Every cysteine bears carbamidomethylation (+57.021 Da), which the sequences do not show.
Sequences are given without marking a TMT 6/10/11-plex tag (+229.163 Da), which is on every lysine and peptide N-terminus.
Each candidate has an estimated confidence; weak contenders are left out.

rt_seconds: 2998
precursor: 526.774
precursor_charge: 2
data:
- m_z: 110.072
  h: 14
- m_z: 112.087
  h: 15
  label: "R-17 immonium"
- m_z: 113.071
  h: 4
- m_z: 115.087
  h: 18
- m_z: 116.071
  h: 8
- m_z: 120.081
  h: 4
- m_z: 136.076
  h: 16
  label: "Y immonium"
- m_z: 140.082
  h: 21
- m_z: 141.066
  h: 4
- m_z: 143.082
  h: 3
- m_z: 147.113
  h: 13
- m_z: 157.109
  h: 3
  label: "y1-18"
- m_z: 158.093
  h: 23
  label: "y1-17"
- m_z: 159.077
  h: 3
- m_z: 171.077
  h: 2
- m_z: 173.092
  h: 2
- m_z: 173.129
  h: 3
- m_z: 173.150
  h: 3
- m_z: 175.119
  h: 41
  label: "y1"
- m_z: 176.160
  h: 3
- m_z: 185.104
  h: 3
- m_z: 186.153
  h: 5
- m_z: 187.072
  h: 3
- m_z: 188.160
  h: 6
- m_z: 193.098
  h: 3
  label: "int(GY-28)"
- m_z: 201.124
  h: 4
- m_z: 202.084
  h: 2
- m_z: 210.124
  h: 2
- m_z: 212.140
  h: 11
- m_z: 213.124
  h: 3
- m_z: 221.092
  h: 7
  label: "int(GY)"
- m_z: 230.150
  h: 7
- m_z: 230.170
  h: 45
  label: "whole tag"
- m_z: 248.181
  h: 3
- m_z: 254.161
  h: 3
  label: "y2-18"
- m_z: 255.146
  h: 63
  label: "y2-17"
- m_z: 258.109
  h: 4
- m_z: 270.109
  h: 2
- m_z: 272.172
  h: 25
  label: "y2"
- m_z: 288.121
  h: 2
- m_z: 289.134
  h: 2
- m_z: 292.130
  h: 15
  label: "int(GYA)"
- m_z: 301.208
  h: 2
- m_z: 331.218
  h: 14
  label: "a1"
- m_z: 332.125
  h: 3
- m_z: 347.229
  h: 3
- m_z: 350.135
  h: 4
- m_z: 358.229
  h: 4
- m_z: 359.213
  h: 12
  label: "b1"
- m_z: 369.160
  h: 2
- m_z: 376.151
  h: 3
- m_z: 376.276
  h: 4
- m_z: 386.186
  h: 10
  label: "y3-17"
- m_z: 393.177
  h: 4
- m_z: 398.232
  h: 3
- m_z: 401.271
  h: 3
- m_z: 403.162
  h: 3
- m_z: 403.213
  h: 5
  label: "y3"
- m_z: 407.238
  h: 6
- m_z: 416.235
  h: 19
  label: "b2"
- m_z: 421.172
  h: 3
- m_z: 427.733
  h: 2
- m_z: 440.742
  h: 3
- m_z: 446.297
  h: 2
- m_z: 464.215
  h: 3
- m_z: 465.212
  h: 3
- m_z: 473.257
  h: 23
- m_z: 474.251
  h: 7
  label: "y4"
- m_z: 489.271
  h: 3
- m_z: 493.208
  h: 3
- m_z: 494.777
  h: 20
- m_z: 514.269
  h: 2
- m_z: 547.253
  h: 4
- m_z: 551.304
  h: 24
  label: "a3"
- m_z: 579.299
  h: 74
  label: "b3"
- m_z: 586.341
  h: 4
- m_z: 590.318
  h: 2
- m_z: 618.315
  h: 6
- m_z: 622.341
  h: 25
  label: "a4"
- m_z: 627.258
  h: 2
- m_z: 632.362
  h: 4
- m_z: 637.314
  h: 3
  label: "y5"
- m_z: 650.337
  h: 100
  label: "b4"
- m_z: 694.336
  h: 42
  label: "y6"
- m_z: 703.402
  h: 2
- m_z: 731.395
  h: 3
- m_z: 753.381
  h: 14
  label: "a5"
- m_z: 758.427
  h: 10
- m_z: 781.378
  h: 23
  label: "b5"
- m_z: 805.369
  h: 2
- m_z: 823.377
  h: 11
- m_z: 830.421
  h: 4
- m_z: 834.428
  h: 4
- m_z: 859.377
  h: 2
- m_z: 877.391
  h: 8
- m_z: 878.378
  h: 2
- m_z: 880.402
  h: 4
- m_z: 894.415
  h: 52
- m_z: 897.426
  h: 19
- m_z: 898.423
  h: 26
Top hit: EGYAMPR
P(correct): 0.99
Theoretical neutral mass: 1051.5324 Da
Matched intensity: 59%
Backbone bonds with an ion: 6 of 6
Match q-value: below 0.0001
Taxon: Drosophila melanogaster
Measured neutral mass: 1051.533 Da
Order not fixed by the main ion series: none

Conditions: Organism of origin: Drosophila melanogaster. The proteins were cleaved with trypsin. Fragmentation | HCD.